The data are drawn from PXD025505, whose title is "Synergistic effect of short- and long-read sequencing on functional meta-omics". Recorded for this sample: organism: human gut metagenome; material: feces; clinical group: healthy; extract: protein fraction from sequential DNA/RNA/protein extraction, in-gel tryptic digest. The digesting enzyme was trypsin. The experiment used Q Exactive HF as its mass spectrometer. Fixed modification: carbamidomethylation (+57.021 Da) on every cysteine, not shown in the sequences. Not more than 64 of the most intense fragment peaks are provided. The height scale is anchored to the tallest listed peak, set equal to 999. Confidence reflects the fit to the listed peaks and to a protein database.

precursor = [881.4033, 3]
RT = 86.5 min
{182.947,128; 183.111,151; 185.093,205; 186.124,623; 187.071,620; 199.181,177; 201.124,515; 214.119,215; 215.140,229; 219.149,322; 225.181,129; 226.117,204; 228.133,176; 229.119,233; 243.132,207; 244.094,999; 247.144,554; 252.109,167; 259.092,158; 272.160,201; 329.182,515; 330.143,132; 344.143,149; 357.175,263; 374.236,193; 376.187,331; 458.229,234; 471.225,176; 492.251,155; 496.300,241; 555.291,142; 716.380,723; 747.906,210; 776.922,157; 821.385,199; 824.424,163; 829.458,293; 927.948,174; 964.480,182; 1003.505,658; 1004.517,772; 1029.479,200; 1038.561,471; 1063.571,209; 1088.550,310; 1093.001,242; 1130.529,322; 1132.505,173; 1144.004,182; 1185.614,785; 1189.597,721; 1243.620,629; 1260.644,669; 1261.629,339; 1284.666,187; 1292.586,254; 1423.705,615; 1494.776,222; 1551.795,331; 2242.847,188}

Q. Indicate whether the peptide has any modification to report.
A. None to report.

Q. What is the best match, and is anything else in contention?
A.
  DAGITPMTMDDAYATCVIGYHLAR (prob. 99%)

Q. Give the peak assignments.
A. 187.07 b2, 244.09 b3, 272.16 int. GIT, 329.18 a4, 357.18 b4, 458.23 b5, 496.30 y4, 716.38 y6, 829.46 y7, 1088.55 y9, 1093.00 y19^2, 1189.60 y10, 1243.62 y11-NH3, 1260.64 y11, 1423.71 y12, 1494.78 y13

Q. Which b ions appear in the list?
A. b2, b3, b4 and b5.